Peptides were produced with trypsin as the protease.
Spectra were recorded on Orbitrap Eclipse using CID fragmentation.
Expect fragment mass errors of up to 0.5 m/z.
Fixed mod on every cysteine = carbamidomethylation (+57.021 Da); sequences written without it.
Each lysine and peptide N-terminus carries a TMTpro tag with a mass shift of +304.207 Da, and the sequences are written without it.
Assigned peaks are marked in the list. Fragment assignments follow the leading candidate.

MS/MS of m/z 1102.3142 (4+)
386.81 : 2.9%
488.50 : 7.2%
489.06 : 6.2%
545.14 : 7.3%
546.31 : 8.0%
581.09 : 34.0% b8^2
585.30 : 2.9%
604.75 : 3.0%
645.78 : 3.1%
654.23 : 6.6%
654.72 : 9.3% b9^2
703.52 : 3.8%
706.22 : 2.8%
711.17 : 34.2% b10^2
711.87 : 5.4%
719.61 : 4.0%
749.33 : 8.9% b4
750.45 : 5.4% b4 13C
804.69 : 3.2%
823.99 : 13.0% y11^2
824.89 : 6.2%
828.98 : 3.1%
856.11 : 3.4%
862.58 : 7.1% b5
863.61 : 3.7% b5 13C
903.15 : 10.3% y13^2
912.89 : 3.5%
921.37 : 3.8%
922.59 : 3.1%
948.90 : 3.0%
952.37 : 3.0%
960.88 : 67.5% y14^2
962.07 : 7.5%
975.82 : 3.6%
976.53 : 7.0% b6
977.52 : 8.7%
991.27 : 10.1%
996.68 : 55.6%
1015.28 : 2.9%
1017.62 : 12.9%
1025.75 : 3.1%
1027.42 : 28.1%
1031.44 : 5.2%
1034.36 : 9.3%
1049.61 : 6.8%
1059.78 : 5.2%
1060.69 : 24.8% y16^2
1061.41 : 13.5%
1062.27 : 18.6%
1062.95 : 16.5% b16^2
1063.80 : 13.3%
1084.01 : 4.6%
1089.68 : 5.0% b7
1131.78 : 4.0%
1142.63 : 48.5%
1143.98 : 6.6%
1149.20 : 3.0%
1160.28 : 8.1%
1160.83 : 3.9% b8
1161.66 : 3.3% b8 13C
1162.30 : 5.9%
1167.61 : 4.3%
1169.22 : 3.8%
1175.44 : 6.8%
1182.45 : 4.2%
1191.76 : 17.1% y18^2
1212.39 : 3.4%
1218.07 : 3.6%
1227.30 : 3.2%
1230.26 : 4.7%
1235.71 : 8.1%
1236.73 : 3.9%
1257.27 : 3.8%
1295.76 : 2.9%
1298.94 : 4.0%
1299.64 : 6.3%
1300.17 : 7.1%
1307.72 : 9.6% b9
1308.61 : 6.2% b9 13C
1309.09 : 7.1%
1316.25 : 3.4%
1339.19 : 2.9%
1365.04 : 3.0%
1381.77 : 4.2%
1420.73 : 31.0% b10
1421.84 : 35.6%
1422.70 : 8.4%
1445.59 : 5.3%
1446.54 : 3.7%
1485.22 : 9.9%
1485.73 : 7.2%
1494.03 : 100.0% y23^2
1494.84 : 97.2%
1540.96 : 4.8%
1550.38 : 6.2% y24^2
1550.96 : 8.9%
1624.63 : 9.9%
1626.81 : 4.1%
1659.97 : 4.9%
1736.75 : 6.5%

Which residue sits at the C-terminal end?
That is lysine (K).

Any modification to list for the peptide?
No, there is none to report.

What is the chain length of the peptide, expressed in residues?
Length: 33 residues.

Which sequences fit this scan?
TLTEINIAFLPYESQVYSLDSADSFQSFYSPHK, probability 0.99